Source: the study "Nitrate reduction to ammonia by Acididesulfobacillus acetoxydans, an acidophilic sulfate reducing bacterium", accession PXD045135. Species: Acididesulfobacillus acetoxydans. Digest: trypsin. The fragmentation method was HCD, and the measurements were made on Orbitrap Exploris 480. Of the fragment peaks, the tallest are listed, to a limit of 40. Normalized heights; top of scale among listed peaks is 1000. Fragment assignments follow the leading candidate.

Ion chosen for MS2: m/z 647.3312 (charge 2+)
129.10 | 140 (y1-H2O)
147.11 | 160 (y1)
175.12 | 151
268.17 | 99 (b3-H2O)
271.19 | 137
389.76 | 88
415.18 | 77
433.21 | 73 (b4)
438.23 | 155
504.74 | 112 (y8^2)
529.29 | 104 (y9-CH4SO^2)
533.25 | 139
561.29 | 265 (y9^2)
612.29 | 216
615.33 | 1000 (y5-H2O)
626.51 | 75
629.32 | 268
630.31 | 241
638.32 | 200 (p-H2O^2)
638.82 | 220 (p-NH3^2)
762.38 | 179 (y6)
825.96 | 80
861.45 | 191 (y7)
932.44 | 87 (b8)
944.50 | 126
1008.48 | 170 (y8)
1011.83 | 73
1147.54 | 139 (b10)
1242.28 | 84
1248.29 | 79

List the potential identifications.
ATIM(ox)VERDSQK 0.99